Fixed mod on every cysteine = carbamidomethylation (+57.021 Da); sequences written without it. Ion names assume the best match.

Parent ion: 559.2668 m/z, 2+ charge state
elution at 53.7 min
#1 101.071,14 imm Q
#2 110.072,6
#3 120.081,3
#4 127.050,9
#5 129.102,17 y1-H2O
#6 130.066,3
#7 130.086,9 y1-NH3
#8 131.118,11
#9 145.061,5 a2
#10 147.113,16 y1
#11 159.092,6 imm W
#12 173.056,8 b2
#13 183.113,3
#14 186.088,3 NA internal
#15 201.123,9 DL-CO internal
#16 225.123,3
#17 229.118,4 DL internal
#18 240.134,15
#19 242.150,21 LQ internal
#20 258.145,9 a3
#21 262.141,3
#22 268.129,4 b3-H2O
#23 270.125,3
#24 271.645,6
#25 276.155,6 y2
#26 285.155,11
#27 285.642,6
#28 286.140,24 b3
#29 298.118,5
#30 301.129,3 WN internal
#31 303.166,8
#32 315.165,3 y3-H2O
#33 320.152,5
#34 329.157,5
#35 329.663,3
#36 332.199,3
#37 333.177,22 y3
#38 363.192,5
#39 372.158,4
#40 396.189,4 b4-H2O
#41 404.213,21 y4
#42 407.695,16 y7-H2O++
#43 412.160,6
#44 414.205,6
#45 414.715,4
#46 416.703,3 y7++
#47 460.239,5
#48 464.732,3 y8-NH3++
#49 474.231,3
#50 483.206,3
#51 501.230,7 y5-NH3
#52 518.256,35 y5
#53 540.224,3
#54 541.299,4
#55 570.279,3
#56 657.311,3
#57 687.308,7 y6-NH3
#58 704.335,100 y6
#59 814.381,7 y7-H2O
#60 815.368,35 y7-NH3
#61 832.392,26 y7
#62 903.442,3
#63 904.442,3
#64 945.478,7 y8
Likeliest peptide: GDLQWNAGEK (almost certain)
Molecular formula: C48H72N14O17
Bonds covered: 8 of 9
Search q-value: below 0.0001
Source protein: Clathrin coat assembly protein AP180 (SNAP91, O60641)

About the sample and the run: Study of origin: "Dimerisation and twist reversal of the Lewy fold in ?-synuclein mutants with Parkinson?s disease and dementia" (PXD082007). Organism of origin: Homo sapiens. Sample conditions: material: brain; extract: sarkosyl-insoluble fraction; clinical group: Parkinson's disease; method: label-free LC-MS/MS, Q Exactive Plus. enzyme=trypsin. Fragmentation technique: HCD.